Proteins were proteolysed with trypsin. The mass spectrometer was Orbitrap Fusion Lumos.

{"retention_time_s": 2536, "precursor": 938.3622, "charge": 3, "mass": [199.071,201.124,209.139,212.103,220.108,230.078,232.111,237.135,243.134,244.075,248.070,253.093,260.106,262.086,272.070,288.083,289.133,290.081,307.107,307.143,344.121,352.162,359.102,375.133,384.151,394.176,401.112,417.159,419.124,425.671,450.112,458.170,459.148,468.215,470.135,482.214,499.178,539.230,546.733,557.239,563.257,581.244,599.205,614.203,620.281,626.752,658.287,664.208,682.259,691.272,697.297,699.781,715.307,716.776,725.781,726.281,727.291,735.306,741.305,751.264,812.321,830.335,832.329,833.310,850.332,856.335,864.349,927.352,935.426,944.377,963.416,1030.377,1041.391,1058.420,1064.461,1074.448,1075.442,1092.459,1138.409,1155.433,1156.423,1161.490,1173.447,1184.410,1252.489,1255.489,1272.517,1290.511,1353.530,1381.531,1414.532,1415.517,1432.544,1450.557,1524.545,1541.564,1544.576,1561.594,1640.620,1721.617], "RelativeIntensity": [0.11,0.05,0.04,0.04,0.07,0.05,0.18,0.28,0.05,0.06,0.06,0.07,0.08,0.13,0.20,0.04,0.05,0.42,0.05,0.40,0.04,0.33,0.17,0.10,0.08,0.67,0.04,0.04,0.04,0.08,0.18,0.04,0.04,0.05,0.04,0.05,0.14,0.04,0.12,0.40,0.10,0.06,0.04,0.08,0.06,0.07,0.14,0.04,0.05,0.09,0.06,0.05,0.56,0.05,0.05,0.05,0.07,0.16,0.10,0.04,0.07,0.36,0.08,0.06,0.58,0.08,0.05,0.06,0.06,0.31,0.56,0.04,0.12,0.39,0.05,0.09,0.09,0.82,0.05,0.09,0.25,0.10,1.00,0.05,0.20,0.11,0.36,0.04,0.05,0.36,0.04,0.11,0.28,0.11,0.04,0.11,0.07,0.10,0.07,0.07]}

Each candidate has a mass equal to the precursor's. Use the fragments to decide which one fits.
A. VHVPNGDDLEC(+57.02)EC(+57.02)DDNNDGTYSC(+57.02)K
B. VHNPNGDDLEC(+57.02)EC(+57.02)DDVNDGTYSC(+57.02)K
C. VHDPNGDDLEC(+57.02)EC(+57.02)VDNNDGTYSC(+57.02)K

Best fit: C

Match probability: 99%
What each peak is: a2 (209.14), internal-PN (212.10), internal-DN (230.08), internal-C(+57.02)V-28 (232.11), b2 (237.14), internal-LE (243.13), internal-SC(+57.02) (248.07), internal-HD (253.09), internal-C(+57.02)V (260.11), internal-EC(+57.02)-28 (262.09), internal-EC(+57.02)-18 (272.07), internal-GDD (288.08), y2-18 (289.13), internal-EC(+57.02) (290.08), y2 (307.14), internal-DNN (344.12), b3 (352.16), internal-C(+57.02)VD (375.13), internal-DPNG (384.15), y3 (394.18), internal-EC(+57.02)E-18 (401.11), b8-17(2+) (417.16), internal-EC(+57.02)E (419.12), b8(2+) (425.67), internal-C(+57.02)EC(+57.02) (450.11), internal-DNND (459.15), b9(2+) (482.21), internal-PNGDD (499.18), y4-18 (539.23), b10(2+) (546.73), y4 (557.24), b5 (563.26), b6 (620.28), b11(2+) (626.75), y5 (658.29), b12-18(2+) (682.26), b12(2+) (691.27), y6-18 (697.30), y6 (715.31), y12(2+) (716.78), b7 (735.31), y7-18 (812.32), y7 (830.34), b8-18 (832.33), b8-17 (833.31), b8 (850.33), y8-17 (927.35), a9 (935.43), y8 (944.38), b9 (963.42), y9-17 (1041.39), y9 (1058.42), a10 (1064.46), b10-18 (1074.45), b10-17 (1075.44), b10 (1092.46), y10-18 (1155.43), y10-17 (1156.42), y10 (1173.45), b11 (1252.49), y11-17 (1255.49), y11 (1272.52), a12 (1353.53), b12 (1381.53), y12-18 (1414.53), y12-17 (1415.52), y12 (1432.54), b13-17 (1524.55), b13 (1541.56), y13-17 (1544.58), y13 (1561.59), b14 (1640.62), y14 (1721.62)